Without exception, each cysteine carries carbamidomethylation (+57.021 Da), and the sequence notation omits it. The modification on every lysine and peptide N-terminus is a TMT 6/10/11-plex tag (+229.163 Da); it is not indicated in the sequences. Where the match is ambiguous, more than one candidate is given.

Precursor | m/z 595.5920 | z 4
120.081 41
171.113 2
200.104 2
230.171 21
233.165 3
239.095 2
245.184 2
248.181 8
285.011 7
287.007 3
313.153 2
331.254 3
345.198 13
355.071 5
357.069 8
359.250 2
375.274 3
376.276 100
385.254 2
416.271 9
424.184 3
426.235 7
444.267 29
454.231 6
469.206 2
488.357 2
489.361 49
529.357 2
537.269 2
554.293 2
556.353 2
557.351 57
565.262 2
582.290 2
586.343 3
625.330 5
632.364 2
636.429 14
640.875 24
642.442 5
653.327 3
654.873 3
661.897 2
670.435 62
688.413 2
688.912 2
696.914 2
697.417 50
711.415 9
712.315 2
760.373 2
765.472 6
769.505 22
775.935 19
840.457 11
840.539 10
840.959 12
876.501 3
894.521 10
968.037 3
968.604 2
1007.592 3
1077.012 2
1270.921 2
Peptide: DVLLVAQGEM[Oxidation]ALEEFLK - high, 90%
Bonds covered: 13 of 16; From protein: Cytoplasmic dynein 1 heavy chain 1 (DYNC1H1, Q14204); Location: 1448-1464; Protein's organism: Homo sapiens; Neutral mass: 2378.339 Da
Interpreted peaks: {"376.276": "y1", "670.435": "b4", "557.351": "b3", "489.361": "y2", "120.081": "Imm-F", "444.267": "b2", "769.505": "b5", "230.171": "intact tag", "636.429": "y3", "345.198": "b1", "840.539": "b6", "894.521": "y5", "416.271": "a2", "765.472": "y4", "642.442": "a4", "1007.592": "y6", "876.501": "y5-H2O", "529.357": "a3", "968.604": "b7", "359.250": "y1-NH3", "200.104": "int AQ", "245.184": "y2++", "171.113": "int VA"}

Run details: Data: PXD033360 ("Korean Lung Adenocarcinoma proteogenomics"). Taxon: Homo sapiens. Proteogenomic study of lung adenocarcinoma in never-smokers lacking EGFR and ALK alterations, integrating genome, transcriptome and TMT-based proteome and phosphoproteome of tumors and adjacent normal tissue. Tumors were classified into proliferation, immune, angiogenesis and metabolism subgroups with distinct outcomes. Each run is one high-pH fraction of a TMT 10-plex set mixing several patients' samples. Recorded for this sample: material: lung tissue; clinical group: never-smoker lung adenocarcinoma without EGFR or ALK alteration; extract: tryptic peptides, high-pH reversed-phase fraction, global proteome; fraction: 22. Cleaved with trypsin. The mass spectrometer used was Q Exactive, with HCD as the fragmentation method.